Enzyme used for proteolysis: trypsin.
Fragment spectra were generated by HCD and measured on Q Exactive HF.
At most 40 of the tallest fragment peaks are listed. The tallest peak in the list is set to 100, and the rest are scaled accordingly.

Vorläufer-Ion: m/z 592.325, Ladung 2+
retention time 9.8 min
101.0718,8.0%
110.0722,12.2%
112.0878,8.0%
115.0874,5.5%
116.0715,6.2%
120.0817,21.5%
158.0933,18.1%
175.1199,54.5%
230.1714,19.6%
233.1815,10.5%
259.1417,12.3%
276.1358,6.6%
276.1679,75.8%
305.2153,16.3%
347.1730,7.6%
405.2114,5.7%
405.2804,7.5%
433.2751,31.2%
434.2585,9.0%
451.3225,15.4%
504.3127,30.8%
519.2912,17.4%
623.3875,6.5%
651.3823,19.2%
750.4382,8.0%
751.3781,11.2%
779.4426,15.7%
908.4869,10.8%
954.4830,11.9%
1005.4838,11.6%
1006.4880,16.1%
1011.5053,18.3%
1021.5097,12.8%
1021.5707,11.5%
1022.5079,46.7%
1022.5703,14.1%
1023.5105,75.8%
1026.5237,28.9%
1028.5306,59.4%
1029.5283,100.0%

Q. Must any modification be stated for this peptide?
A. Yes, namely a TMTpro tag on the N-terminus.

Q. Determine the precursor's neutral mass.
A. Take the m/z, subtract 1.00728, multiply what remains by 2, and you get 1182.635 Da.

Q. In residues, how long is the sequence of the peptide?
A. The peptide is 7 residues long.

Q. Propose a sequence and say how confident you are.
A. (+304.21)-QAFQETR
Probability: 90%
Alternatives: none

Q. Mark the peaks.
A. {"276.1679": "y_2", "175.1199": "y_1", "433.2751": "b_1", "504.3127": "b_2", "120.0817": "imm(F)", "651.3823": "b_3", "158.0933": "y_1-NH3", "305.2153": "tag ion", "779.4426": "b_4", "259.1417": "y_2-NH3", "751.3781": "y_6", "908.4869": "b_5", "112.0878": "imm(R-NH3)", "101.0718": "imm(Q)", "347.1730": "internal-AFQ", "405.2804": "a_1", "623.3875": "a_3", "405.2114": "y_3"}